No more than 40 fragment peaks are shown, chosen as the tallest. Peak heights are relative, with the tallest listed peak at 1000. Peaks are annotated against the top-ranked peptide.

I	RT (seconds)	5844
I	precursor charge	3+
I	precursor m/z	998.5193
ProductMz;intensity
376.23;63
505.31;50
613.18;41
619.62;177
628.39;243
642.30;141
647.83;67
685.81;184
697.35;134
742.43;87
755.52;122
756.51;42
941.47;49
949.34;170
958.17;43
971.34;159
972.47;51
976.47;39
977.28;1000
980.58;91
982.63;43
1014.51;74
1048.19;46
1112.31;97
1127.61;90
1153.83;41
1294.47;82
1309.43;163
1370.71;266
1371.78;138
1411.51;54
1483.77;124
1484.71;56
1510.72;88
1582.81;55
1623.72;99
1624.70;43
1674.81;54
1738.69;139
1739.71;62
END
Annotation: y1 376.23, y2 505.31, y8++ or y14+++ 628.39, y3 642.30, y9++ 685.81, b10-H2O++ 697.35, y10++ 742.43, y4 755.52, y4 isotope 756.51, y14++ 941.47, b6 949.34, y6 1014.51, b7 1112.31, y7 1127.61, b9-H2O 1294.47, b20++ 1309.43, y9 1370.71, y9 isotope 1371.78, b10 1411.51, y10 1483.77, y10 isotope 1484.71, b11 1510.72, y11 1582.81, b12 1623.72, b12 isotope 1624.70, b13 1738.69, b13 isotope 1739.71
Peptide: [+229.1629]-MP[+15.9949]C[+57.0215]AEDYLSVVLN[+0.9840]QLC[+57.0215]VLHEK[+229.1629] 0.60; else [+229.1629]-M[+15.9949]PC[+57.0215]AEDYLSVVLN[+0.9840]QLC[+57.0215]VLHEK[+229.1629] 0.35
The doubt is over which residue is modified.
Taxon: Homo sapiens

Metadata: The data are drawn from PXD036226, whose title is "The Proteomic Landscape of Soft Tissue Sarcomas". The biological source of the sample is Homo sapiens. Digestion: trypsin. These are CID spectra acquired on Orbitrap Fusion Lumos. Fragment m/z values are accurate only to about 0.5.